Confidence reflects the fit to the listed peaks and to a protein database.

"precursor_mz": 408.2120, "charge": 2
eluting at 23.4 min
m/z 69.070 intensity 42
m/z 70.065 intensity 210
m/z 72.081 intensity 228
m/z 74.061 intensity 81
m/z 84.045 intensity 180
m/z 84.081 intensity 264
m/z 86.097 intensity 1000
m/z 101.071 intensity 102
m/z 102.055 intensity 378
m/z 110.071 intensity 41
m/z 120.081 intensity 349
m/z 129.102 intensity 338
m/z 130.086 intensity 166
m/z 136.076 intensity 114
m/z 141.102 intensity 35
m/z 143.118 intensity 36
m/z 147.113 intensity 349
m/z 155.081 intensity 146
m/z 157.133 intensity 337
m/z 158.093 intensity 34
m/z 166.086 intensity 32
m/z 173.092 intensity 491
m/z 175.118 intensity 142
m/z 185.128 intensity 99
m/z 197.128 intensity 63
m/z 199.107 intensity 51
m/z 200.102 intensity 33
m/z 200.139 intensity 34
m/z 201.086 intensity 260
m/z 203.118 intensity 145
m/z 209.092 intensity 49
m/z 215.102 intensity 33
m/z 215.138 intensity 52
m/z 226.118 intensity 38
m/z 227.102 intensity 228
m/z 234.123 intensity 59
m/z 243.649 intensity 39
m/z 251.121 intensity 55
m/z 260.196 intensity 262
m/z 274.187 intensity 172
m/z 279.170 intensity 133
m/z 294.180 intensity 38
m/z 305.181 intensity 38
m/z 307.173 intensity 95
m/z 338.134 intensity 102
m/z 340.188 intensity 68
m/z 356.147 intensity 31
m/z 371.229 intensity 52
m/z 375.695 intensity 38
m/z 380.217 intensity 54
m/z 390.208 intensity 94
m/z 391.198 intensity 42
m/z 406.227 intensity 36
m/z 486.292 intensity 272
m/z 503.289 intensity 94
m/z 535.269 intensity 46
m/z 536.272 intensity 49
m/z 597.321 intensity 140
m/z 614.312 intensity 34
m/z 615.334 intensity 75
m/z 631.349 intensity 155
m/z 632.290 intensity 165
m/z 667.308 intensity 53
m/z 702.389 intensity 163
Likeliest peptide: AEEPEIK, good
Modified residues: none; Calculated monoisotopic mass: 814.4072 Da; Precursor mass error: +2.7 ppm; Intensity explained: 53%; Bonds covered: 4 of 6; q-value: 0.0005; Protein match: ABCD3 (MEDL_44796, A0A8S3TNV2); Residues: 37-43; Residues whose order the peaks leave open: A1-E2, P4-E5
Annotated peaks: y1 at 147.113; y2 at 260.196; y4 at 486.292; y4^2+ at 243.649; y5 at 615.334; b2 at 201.086; y1-H2O at 129.102; y1-NH3 at 130.086; y3-H2O at 371.229; y5-H2O at 597.321; a2 at 173.092; int EEP-H2O at 338.134; int PEI at 340.188; int EEP at 356.147; P immonium at 70.065; E-H2O immonium at 84.045; K-NH3 immonium at 84.081; L/I immonium at 86.097; E immonium at 102.055

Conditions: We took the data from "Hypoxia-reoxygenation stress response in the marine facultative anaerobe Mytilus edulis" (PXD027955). In terms of species, the sample is from Mytilus edulis. Conditions of this sample: material: digestive gland mitochondria; extract: phosphoprotein enrichment; treatment: hypoxia-reoxygenation (10 min anoxia, 15 min reoxygenation). Proteins were cut into peptides with trypsin. MS/MS acquired on Q Exactive.